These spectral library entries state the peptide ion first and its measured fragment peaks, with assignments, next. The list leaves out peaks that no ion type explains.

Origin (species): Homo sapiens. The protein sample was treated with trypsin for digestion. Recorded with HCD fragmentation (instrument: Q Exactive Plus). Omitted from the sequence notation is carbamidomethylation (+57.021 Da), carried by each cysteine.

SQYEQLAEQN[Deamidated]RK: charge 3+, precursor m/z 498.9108
(129.102, 32) "y1-H2O";
(136.076, 74) "imm(Y)";
(147.112, 13) "y1";
(198.087, 12) "b2-H2O";
(199.071, 20) "b2-NH3";
(216.098, 100) "b2";
(303.214, 31) "y2";
(418.242, 55) "y3";
(421.170, 47) "internal QYE";
(485.258, 22) "y8-H2O++";
(485.755, 32) "y8-NH3++";
(494.266, 18) "y8++";
(546.298, 43) "y4";
(549.781, 15) "y9-H2O++";
(558.786, 28) "y9++";
(640.317, 60) "y10++";
(657.329, 15) "y5-H2O";
(675.343, 59) "y5";
(695.830, 16) "y11-NH3++";
(746.380, 90) "y6";
(859.457, 52) "y7";
(987.522, 27) "y8"
How sure: 0.98